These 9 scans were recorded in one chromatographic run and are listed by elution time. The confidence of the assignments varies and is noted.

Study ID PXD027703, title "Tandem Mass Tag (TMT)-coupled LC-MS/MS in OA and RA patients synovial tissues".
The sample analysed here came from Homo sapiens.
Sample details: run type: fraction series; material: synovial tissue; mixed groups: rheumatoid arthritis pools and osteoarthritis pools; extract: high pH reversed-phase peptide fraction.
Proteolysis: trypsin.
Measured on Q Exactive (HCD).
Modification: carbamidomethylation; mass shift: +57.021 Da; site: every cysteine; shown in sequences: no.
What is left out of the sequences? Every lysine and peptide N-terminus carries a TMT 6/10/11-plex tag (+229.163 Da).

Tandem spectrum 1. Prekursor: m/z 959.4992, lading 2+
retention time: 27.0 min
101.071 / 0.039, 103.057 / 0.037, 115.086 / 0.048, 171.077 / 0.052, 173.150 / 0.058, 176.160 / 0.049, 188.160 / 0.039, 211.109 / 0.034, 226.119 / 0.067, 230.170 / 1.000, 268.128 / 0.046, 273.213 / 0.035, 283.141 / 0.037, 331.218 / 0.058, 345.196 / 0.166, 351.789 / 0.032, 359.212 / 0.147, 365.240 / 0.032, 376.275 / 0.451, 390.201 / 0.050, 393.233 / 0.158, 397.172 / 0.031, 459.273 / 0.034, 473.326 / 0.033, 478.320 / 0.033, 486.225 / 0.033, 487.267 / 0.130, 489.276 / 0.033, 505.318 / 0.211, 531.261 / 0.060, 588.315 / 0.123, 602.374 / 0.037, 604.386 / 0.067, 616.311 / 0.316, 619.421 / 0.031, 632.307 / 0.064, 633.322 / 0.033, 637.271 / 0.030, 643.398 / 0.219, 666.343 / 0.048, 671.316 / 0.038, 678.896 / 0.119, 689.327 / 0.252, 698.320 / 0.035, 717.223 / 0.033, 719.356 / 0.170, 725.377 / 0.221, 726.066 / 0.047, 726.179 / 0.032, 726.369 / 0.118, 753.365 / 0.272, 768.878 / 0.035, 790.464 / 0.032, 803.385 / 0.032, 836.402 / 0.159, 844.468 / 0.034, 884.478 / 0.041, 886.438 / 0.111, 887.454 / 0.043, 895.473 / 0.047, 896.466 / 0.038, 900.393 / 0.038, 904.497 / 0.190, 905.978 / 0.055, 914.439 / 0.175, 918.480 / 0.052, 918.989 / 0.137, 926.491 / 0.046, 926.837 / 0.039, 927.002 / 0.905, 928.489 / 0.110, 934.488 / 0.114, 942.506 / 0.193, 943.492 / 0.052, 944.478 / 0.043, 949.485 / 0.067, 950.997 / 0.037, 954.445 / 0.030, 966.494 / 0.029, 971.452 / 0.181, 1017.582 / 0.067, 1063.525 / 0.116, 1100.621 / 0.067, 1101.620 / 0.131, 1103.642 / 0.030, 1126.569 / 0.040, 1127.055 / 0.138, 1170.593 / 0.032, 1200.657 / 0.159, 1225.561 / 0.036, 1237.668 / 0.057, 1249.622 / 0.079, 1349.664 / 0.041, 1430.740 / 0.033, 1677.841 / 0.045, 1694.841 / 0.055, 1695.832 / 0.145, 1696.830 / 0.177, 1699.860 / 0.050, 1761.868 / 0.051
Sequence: EQEHM[Oxidation]INWVEK at M+1
Confidence: confident
Protein's organism: Homo sapiens
Ions assigned:
101.071 → immonium Q
230.170 → cleaved tag
331.218 → a1
359.212 → b1
376.275 → y1
459.273 → a2
487.267 → b2
505.318 → y2
588.315 → a3
604.386 → y3
616.311 → b3
698.320 → b9-NH3++
725.377 → a4
753.365 → b4
790.464 → y4
836.402 → b5-CH4SO
900.393 → b5
904.497 → y5
927.002 → p-CH4SO++
949.485 → b6-CH4SO
1017.582 → y6
1100.621 → y7-CH4SO
1101.620 → y7-CH4SO isotope
1430.740 → y9

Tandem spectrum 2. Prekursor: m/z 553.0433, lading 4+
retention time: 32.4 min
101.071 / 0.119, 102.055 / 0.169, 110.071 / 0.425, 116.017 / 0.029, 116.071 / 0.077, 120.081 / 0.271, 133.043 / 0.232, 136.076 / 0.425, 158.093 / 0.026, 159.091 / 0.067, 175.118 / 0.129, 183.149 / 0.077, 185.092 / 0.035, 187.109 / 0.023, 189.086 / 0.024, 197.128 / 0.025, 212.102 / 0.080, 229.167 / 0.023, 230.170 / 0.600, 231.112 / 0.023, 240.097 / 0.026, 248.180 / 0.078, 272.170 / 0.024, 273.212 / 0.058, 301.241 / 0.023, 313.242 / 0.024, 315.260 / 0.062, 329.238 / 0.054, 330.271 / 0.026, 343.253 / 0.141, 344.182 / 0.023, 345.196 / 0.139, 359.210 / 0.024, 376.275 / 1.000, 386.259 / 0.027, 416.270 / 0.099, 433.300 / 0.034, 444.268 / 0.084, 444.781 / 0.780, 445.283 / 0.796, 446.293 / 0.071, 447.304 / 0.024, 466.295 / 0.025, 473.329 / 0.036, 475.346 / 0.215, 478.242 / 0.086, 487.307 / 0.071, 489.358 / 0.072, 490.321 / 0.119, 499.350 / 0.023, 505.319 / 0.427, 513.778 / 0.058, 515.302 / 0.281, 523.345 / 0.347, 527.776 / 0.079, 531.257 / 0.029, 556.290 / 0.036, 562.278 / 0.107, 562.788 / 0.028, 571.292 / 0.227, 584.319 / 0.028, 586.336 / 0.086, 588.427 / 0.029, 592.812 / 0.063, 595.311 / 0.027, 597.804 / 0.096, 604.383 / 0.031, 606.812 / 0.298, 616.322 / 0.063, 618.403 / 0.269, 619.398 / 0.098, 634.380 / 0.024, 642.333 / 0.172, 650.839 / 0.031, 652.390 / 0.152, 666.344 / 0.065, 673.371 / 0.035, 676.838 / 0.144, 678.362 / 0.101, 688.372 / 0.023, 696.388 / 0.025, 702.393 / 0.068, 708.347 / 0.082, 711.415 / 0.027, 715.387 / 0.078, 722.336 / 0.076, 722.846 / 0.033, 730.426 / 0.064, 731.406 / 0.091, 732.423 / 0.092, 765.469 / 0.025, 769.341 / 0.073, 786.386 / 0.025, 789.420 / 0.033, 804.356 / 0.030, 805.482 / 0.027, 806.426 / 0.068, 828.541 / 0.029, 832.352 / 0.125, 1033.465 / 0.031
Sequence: DRDQPNVSAACLEFK at M+1
Confidence: confident
Protein's organism: Homo sapiens
Ions assigned:
101.071 → immonium Q
102.055 → immonium E
120.081 → immonium F
133.043 → immonium C(cam)
230.170 → cleaved tag
345.196 → b1
376.275 → y1
478.242 → b6++
523.345 → y2
527.776 → b7++
571.292 → b8++
597.804 → b9-H2O++
606.812 → b9++
616.322 → b3
634.380 → y3-H2O
642.333 → b10++
652.390 → y3
765.469 → y4

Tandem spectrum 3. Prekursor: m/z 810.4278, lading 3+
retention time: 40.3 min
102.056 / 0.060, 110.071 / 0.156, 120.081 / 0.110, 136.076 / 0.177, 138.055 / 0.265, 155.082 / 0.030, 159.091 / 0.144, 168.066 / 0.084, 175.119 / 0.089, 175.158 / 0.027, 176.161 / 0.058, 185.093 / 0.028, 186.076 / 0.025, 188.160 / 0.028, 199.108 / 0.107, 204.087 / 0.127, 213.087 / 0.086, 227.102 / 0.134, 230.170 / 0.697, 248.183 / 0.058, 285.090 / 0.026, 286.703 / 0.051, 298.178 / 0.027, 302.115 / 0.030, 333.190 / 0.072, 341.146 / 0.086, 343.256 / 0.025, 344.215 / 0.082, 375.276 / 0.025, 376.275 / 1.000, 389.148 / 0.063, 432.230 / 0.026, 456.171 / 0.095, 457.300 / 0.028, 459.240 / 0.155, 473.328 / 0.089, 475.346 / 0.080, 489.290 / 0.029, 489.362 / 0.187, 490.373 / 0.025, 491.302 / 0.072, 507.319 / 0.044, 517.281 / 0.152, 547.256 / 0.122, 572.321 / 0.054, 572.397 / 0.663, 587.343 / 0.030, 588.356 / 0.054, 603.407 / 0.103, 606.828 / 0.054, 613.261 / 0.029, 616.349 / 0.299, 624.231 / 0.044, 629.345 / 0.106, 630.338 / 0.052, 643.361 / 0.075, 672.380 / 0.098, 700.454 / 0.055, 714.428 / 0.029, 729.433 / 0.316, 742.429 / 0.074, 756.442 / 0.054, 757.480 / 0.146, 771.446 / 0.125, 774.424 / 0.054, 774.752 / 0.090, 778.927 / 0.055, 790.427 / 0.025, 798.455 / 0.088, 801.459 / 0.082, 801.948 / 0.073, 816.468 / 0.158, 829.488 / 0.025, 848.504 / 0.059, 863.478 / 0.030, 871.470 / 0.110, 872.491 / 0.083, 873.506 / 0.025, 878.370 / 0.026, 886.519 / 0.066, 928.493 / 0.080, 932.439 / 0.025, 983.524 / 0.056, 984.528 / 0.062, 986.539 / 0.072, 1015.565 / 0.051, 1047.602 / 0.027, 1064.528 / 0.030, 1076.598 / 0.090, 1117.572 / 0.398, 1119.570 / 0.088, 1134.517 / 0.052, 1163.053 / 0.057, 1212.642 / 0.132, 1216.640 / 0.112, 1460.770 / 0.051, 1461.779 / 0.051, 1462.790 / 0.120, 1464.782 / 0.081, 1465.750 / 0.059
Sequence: ESAVLSWDVPENDGGAPVK at M+1
Confidence: confident
Protein's organism: Homo sapiens
Ions assigned:
102.056 → immonium E
159.091 → immonium W
199.108 → PE-CO internal
227.102 → PE internal
230.170 → cleaved tag
286.703 → y3++
302.115 → WD internal
341.146 → PEN internal
376.275 → y1
389.148 → SWD internal
456.171 → PEND internal
475.346 → y2
489.290 → a3
517.281 → b3
572.397 → y3
588.356 → a4
606.828 → y10++
616.349 → b4
700.454 → y5
729.433 → b5
757.480 → y6
798.455 → b6-H2O
816.468 → b6
984.528 → b7-H2O
986.539 → y8
1117.572 → b8
1212.642 → y10
1216.640 → b9

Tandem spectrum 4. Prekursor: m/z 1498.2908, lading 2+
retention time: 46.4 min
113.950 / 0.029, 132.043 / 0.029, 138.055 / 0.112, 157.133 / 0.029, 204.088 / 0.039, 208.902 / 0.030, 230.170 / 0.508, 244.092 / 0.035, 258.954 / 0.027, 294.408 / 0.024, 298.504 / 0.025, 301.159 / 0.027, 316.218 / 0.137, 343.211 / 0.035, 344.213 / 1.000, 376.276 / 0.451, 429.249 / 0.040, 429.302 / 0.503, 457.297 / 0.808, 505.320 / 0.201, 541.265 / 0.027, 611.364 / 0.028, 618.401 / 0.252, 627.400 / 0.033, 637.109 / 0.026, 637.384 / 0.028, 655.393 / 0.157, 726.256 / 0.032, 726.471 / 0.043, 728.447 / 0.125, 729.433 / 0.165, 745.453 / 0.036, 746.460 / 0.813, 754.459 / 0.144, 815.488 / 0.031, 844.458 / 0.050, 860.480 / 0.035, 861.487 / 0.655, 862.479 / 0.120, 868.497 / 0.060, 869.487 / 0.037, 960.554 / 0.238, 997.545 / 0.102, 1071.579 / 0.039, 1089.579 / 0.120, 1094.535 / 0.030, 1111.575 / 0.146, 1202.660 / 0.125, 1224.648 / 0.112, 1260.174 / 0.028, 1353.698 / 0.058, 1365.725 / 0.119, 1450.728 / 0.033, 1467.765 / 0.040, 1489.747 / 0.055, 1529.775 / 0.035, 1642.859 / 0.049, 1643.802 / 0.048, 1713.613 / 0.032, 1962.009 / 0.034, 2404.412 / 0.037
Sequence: NIPTVNENLENYYLEVN[Deamidated]QLEK
Confidence: confident
Protein's organism: Homo sapiens
Ions assigned:
230.170 → cleaved tag
244.092 → NE internal
316.218 → a1
344.213 → b1
376.276 → y1
429.302 → a2
457.297 → b2
505.320 → y2
618.401 → y3
627.400 → a4
637.384 → b4-H2O
655.393 → b4
726.471 → a5
728.447 → y4-H2O
729.433 → y4-NH3
746.460 → y4
754.459 → b5
844.458 → y5-NH3
861.487 → y5
868.497 → b6
960.554 → y6
997.545 → b7
1071.579 → y7-H2O
1089.579 → y7
1111.575 → b8
1202.660 → y8
1353.698 → b10
1365.725 → y9
1450.728 → b11-NH3
1467.765 → b11
1489.747 → p-NH3++
1642.859 → y11

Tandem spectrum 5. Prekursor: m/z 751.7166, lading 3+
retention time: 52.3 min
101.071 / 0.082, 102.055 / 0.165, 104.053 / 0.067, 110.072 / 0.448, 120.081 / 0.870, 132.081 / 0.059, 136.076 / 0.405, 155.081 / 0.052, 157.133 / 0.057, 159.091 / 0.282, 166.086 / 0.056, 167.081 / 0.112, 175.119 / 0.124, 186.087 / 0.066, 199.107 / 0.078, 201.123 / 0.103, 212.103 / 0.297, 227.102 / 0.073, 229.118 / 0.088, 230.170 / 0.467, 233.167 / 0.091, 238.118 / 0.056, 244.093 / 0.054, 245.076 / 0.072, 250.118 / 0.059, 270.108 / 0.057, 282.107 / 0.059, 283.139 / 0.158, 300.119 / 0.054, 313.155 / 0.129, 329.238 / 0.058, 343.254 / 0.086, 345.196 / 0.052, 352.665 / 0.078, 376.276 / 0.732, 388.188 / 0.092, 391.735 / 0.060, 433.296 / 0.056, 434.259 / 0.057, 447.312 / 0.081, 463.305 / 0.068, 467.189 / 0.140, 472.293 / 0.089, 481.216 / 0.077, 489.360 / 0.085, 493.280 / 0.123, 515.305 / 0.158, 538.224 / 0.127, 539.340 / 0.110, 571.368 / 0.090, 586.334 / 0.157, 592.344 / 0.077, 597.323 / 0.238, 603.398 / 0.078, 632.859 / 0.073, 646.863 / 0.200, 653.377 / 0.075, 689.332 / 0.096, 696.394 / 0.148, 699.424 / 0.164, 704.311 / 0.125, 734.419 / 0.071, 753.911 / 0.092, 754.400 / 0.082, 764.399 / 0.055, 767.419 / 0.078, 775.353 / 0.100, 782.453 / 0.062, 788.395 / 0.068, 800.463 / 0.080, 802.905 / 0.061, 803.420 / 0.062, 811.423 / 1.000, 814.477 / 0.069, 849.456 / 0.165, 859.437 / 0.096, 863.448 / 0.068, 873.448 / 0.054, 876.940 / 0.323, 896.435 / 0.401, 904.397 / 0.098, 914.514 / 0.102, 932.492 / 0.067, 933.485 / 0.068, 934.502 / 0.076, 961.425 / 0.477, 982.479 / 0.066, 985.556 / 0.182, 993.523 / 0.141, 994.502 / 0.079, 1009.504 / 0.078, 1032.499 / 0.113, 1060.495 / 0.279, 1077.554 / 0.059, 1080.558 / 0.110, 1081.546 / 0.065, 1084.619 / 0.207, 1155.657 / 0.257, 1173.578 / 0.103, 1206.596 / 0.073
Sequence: VADALTNAVAHVDDMPNALS
Confidence: confident
Protein's organism: Homo sapiens
Ions assigned:
104.053 → immonium M
110.072 → immonium H
201.123 → y2-H2O
230.170 → cleaved tag
283.139 → PNA internal
329.238 → b1
467.189 → HVDD internal
515.305 → b3
586.334 → b4
646.863 → b11++
696.394 → b12++
699.424 → b5
753.911 → b13++
782.453 → b6-H2O
800.463 → b6
802.905 → b14-NH3++
811.423 → b14++
876.940 → b15++
914.514 → b7
961.425 → y9
982.479 → b17++
985.556 → b8
1009.504 → b18-NH3++
1084.619 → b9
1155.657 → b10

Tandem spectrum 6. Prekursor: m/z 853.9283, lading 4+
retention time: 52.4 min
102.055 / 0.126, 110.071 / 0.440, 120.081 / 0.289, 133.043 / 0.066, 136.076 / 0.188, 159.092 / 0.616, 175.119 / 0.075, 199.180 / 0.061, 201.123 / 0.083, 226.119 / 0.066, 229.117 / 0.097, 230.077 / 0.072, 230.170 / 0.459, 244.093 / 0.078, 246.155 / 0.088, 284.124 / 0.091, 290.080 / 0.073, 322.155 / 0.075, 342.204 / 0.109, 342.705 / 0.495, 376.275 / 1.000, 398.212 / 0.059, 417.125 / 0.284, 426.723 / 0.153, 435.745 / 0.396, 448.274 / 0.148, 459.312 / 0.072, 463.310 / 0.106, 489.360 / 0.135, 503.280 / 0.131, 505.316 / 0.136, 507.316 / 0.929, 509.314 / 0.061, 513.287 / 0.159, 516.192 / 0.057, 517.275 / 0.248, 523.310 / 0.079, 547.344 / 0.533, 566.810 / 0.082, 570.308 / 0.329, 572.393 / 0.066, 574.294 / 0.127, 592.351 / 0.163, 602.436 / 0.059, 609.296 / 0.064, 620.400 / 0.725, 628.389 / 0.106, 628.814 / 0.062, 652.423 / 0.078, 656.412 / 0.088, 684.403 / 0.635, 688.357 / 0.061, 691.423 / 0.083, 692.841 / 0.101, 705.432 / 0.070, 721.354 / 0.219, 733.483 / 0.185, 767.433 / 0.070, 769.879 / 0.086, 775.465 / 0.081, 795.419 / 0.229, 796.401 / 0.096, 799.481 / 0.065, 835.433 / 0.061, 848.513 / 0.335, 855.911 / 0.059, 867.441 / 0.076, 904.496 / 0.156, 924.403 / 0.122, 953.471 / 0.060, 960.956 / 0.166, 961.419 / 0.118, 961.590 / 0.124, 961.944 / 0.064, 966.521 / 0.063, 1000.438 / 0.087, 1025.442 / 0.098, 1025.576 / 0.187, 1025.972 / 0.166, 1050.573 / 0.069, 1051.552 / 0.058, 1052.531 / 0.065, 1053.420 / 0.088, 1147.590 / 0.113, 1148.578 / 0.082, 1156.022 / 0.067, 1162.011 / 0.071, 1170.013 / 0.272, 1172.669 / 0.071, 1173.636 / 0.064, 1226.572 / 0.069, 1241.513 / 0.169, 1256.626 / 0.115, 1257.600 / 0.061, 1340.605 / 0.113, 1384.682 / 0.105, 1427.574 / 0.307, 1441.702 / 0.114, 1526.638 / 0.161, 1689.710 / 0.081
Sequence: GPEGPQGPP[Oxidation]GHQGPP[Oxidation]GPDECEILDIIMK
Confidence: likely
Ions assigned:
102.055 → immonium E
110.071 → immonium H
133.043 → immonium C(cam)
230.170 → cleaved tag
284.124 → PEG internal
342.204 → ILD internal
376.275 → y1
507.316 → y2
513.287 → b3
570.308 → b4
620.400 → y3
628.814 → b11++
692.841 → b12++
721.354 → b13++
733.483 → y4
769.879 → b14++
795.419 → b6
848.513 → y5
960.956 → b18++
961.590 → y6
1170.013 → b21++
1256.626 → b11
1340.605 → b24++
1384.682 → b12
1441.702 → b13

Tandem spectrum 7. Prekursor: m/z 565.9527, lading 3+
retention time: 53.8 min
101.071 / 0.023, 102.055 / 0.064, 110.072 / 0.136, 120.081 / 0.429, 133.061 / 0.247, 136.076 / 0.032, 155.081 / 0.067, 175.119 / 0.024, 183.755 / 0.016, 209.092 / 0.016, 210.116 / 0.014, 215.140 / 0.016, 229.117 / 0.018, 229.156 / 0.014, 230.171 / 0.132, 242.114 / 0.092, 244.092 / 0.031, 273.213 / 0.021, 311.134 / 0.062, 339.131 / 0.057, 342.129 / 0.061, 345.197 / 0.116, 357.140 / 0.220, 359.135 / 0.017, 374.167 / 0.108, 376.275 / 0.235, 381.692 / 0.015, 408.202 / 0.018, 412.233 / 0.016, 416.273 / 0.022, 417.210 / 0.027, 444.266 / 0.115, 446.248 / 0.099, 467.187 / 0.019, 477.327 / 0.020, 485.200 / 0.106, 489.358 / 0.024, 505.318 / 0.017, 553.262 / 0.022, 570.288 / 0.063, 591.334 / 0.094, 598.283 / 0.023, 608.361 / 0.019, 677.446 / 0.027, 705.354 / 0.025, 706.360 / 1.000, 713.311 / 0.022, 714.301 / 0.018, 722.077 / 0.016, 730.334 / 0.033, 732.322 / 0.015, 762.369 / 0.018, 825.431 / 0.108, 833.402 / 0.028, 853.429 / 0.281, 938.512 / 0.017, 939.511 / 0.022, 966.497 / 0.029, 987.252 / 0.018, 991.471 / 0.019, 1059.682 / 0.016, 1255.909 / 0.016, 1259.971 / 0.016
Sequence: DVFDFIPGSDQLN
Confidence: confident
Protein's organism: Homo sapiens
Ions assigned:
101.071 → immonium Q
120.081 → immonium F
133.061 → y1
155.081 → PG internal
229.117 → y2-NH3
230.171 → cleaved tag
242.114 → PGS internal
244.092 → DQ internal
345.197 → b1
357.140 → PGSD internal
416.273 → a2
444.266 → b2
485.200 → PGSDQ internal
591.334 → b3
598.283 → PGSDQL internal
706.360 → b4
713.311 → y7-NH3
730.334 → y7
825.431 → a5
853.429 → b5

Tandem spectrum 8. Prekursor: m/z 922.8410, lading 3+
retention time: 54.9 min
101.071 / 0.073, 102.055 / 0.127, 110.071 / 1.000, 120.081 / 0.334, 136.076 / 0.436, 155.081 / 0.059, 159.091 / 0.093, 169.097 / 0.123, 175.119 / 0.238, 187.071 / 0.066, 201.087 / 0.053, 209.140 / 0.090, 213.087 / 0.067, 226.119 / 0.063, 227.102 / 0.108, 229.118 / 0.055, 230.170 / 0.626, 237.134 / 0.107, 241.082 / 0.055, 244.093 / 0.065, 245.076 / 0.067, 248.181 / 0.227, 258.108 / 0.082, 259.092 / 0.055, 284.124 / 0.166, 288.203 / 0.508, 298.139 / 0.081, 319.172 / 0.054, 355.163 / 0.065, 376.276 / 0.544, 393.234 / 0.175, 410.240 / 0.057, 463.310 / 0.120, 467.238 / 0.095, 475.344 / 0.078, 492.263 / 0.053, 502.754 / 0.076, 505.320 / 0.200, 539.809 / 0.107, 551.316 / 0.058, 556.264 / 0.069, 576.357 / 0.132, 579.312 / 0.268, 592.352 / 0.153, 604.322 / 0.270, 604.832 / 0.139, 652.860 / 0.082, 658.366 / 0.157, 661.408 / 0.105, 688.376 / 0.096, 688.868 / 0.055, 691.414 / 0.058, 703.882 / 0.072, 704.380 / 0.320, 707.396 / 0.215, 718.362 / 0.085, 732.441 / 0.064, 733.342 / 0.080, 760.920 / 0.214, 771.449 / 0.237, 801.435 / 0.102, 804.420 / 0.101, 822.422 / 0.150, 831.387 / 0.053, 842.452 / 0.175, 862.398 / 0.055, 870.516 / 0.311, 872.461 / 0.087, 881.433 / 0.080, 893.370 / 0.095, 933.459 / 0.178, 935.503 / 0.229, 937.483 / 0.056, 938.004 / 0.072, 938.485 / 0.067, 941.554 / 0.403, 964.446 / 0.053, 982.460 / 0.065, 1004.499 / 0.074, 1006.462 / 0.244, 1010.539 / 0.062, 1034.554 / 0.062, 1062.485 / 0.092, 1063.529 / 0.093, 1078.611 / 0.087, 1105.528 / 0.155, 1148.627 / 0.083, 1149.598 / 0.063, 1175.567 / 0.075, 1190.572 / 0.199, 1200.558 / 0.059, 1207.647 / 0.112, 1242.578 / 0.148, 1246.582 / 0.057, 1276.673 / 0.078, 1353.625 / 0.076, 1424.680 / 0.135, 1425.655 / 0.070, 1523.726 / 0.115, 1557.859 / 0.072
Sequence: LEGELVAHEPAIQNVLDMAEK at M+2
Confidence: confident
Protein's organism: Homo sapiens
Ions assigned:
101.071 → immonium Q
102.055 → immonium E
110.071 → immonium H
230.170 → cleaved tag
298.139 → EPA internal
376.276 → y1
410.240 → PAIQ internal
505.320 → y2
539.809 → b8++
576.357 → y3
604.322 → b9++
652.860 → b10++
658.366 → b4
688.376 → b11++
707.396 → y4
771.449 → b5
804.420 → y5-H2O
822.422 → y5
870.516 → b6
935.503 → y6
941.554 → b7
1078.611 → b8
1148.627 → y8
1207.647 → b9
1276.673 → y9
1557.859 → y12

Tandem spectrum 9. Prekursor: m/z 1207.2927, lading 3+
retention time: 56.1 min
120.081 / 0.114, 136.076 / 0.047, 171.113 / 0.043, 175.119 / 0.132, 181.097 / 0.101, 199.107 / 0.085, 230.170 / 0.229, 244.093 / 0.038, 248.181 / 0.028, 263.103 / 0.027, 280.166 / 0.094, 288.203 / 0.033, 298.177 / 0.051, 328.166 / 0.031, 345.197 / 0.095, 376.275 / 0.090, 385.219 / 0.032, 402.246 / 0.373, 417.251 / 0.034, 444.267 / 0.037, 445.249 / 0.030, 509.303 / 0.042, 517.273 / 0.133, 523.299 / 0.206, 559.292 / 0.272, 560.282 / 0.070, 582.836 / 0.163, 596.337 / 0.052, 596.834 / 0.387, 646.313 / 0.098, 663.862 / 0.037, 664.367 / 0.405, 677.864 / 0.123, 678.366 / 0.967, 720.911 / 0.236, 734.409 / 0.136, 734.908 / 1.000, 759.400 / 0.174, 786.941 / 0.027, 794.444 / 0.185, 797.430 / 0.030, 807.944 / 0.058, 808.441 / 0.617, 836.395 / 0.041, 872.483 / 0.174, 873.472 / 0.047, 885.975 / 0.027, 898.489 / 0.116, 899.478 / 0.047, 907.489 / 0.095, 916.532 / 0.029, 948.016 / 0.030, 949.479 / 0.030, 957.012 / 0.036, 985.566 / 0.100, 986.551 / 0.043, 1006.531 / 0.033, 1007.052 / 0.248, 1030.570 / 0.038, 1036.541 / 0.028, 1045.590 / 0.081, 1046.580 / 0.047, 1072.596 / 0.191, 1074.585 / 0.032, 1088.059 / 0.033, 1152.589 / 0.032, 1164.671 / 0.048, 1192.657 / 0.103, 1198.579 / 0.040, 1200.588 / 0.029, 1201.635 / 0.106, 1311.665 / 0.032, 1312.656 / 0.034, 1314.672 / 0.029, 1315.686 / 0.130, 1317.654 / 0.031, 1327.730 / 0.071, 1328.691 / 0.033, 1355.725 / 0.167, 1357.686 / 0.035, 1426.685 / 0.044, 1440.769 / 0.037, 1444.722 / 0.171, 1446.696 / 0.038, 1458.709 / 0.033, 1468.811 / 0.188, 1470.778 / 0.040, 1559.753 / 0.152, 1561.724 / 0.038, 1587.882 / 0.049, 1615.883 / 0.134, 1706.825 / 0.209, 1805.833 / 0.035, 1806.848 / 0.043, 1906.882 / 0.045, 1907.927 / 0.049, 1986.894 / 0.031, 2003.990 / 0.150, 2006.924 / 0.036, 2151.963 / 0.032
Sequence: DVDKEFYLFPTVFDENESLLLEDNIR at M+1
Confidence: confident
Protein's organism: Homo sapiens
Ions assigned:
120.081 → immonium F
136.076 → immonium Y
171.113 → PT-CO internal
175.119 → y1
181.097 → PT-H2O internal
199.107 → PT internal
230.170 → cleaved tag
244.093 → EN internal
263.103 → FD internal
280.166 → PTV-H2O internal
288.203 → y2
298.177 → PTV internal
345.197 → b1
385.219 → y3-NH3
402.246 → y3
444.267 → b2
517.273 → y4
523.299 → b5++
559.292 → b3
596.834 → b6++
646.313 → y5
678.366 → b7++
734.908 → b8++
759.400 → y6
808.441 → b9++
872.483 → y7
898.489 → b11-H2O++
907.489 → b11++
948.016 → b12-H2O++
985.566 → y8
1030.570 → b13++
1045.590 → b5
1072.596 → y9
1152.589 → b15++
1164.671 → a6
1192.657 → b6
1201.635 → y10
1315.686 → y11
1317.654 → b18++
1327.730 → a7
1355.725 → b7
1444.722 → y12
1468.811 → b8
1559.753 → y13
1587.882 → a9
1615.883 → b9
1706.825 → y14
2003.990 → y17